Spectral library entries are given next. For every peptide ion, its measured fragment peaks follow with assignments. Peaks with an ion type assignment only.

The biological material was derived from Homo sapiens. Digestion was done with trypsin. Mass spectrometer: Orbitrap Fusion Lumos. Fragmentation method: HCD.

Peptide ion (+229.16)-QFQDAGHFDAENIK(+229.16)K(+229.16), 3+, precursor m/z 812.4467
110.071 35 H immonium
120.081 9 F immonium
230.170 100 tag ion
330.234 15 a1
358.230 32 b1
376.276 27 y1
423.811 7 y3^2+
477.304 7 a2
480.837 16 y4^2+
505.297 16 b2
507.254 13 b7^2+
580.874 60 y6^2+
633.356 13 b3
638.302 26 b9^2+
711.920 11 y8^2+
733.532 18 y2
748.383 70 b4
780.452 15 y9^2+
806.447 22 parent-18^3+
806.770 24 parent-17^3+
808.964 13 y10^2+
819.424 18 b5
844.479 39 y11^2+
846.615 14 y3
876.443 46 b6
901.996 14 y12^2+
960.647 13 y4
966.029 8 y13^2+
985.501 9 a7
1013.495 14 b7
1030.552 9 b14^2+
1039.552 26 y14^2+
1089.695 16 y5
1160.743 15 y6
1275.580 16 b9
1275.779 9 y7
1422.822 16 y8
Confidence: very high

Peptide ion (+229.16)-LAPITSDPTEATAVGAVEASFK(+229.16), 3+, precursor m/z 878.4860
120.080 11 F immonium
141.102 4 int. AP-28
143.118 3 int. AV-28
169.097 4 int. AP
171.113 6 int. AV
173.092 4 int. AT
181.097 12 int. PT-18
199.107 6 int. PT
211.144 3 int. PI
213.087 6 int. DP
228.134 6 int. AVG
230.170 31 tag ion
231.097 3 int. TE
296.124 6 int. DPT-18
300.155 3 int. AVE
310.140 13 int. PTE-18
314.134 5 int. DPT
315.260 6 a1
328.152 8 int. PTE
343.255 17 b1
376.276 39 y1
399.187 8 int. PTEA
414.292 22 b2
455.269 5 y6^2+
523.345 23 y2
610.378 35 y3
624.430 21 b4
681.415 31 y4
725.477 11 b5
792.449 5 y5-18
810.456 38 y5
812.508 11 b6
909.524 24 y6
927.537 100 b7
980.561 11 y7
1037.585 43 y8
1107.628 4 b9-18
1125.636 10 b9
1136.651 15 y9
1254.679 7 b10
1255.682 7 b10 13C
1308.740 3 y11
1325.708 6 b11
Confidence: very high

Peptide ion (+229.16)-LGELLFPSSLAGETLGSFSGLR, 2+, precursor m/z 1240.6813
175.118 7 y1
230.170 31 tag ion
315.258 9 a1
343.254 18 b1
400.275 9 b2
501.322 14 a3
529.318 72 b3
614.404 14 a4
642.402 69 b4
723.378 6 y7
727.489 19 a5
755.486 100 b5
874.562 19 a6
902.553 75 b6
937.506 19 y9
1086.637 6 b8
1123.572 13 y11
1194.609 12 y12
1231.681 14 parent-18^2+
1357.787 6 b11
1394.726 6 y14
1481.754 5 y15
1578.806 67 y16
1725.867 14 y17
1838.973 6 y18
Confidence: very high